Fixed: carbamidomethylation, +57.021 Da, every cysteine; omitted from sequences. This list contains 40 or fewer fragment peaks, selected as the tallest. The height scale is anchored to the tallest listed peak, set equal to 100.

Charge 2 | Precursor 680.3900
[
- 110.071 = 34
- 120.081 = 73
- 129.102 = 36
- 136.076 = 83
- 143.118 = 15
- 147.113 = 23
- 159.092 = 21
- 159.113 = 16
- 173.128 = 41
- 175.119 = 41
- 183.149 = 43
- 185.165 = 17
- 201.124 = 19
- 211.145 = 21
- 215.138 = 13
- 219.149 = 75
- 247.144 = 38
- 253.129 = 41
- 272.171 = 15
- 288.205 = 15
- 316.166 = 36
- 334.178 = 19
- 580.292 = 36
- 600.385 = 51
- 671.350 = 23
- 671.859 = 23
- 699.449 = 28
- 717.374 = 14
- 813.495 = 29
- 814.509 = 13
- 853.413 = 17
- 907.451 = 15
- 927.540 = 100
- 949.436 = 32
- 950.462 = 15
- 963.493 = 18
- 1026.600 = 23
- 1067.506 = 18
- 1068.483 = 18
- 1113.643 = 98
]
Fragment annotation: 120.081 immonium F | 175.119 y1 | 219.149 a2 | 247.144 b2 | 288.205 y2 | 316.166 b3-H2O | 334.178 b3 | 600.385 y5 | 699.449 y6 | 813.495 y7 | 927.540 y8 | 1026.600 y9 | 1113.643 y10
Peptide matches:
* VFSVNNVNVVIR | secure, 99%
Mods: none | Elemental formula: C61H102N18O17 | Intensity explained: 48% | Backbone bonds with an ion: 8 of 11 | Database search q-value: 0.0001 | Neutral mass: 1358.765 Da

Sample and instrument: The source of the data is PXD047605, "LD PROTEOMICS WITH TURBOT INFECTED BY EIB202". The specimen is from Scophthalmus maximus. Conditions of this sample: material: liver lipid droplets; time: 48 hours post-injection; treatment: PBS injection (control). Peptides were generated by digestion with trypsin. Fragmentation by HCD; spectra measured on Q Exactive HF.